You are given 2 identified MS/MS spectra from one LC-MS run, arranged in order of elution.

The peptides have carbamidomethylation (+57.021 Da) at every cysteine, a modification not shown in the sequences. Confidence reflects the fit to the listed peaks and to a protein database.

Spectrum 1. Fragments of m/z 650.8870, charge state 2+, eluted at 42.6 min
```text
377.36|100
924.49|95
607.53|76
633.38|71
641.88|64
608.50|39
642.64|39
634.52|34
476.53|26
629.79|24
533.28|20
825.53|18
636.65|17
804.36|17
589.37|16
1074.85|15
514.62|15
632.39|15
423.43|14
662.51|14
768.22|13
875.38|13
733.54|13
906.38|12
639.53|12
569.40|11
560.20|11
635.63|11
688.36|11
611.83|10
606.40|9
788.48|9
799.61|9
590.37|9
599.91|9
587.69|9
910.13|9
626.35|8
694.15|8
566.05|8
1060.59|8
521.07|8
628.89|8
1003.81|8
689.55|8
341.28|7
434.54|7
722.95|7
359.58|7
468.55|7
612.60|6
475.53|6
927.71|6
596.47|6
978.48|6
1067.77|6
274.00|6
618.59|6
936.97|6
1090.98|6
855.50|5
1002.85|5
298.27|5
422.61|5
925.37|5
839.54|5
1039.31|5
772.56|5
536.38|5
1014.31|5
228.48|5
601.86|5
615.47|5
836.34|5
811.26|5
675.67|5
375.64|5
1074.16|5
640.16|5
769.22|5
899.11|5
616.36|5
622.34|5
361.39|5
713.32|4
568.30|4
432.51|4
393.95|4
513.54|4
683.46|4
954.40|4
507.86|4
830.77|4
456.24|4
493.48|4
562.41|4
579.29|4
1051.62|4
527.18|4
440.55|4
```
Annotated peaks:
- b3, 298.27
- y3, 377.36
- y4, 476.53
- y5, 533.28
- b6, 568.30
- b7-17, 622.34
- b7, 639.53
- prec-18^2+, 641.88
- y6, 662.51
- y7, 733.54
- y8, 804.36
- b9, 825.53
- y9, 875.38
- b10, 924.49
- b10 isotope, 925.37
- y11, 1074.85
Best match: ILAQAAAEGVPVR(+6)
Confidence: 99%
Other contenders: n/a
Precursor error: -0.9 ppm
Matched intensity: 34%

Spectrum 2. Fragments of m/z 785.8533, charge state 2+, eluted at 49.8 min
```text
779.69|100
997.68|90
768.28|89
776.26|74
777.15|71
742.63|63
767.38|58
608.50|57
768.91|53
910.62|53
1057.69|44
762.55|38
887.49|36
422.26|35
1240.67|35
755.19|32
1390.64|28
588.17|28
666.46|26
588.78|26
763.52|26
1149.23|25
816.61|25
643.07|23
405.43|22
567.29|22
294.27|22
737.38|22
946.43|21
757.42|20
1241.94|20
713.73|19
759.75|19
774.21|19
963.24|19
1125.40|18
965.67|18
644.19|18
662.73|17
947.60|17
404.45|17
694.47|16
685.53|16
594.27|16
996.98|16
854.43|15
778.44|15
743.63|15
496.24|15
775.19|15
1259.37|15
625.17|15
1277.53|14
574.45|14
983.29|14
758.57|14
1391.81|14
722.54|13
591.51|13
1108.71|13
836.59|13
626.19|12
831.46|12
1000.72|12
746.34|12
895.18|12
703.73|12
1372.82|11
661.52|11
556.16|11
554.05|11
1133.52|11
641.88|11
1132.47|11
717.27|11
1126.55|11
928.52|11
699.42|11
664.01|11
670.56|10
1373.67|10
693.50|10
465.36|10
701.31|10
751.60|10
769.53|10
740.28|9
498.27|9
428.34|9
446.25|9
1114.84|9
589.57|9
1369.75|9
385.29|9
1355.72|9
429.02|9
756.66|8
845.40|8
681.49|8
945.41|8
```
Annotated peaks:
- y2, 294.27
- y3-18, 404.45
- y3, 422.26
- b4-18, 428.34
- b4, 446.25
- b5-18, 556.16
- b5, 574.45
- y4, 608.50
- b6, 661.52
- y11^2+, 685.53
- y5, 722.54
- y12^2+, 742.63
- y6, 779.69
- b8-18, 831.46
- y7, 910.62
- b9-18, 945.41
- b9-17, 946.43
- y8, 997.68
- b10-17, 1132.47
- y10, 1240.67
- b11, 1277.53
- y11, 1369.75
- b12, 1390.64
- b12 isotope, 1391.81
Best match: SNEDQSMGNWQIR(+6)
Confidence: 99%
Other contenders: n/a
Precursor error: -1.1 ppm
Matched intensity: 31%

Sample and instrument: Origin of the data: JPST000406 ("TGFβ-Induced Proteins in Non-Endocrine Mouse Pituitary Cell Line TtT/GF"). Sample: Mus musculus. Recorded for this sample: strain: TtT/GF; material: cultured cells; silac mix: vehicle (light) and SB431542 TGFβ receptor I inhibitor (heavy); fraction: fraction 9. The digest was prepared with trypsin. The mass spectrometer used for acquisition was LTQ Orbitrap. The fragment scans are low resolution (about ±0.5 m/z).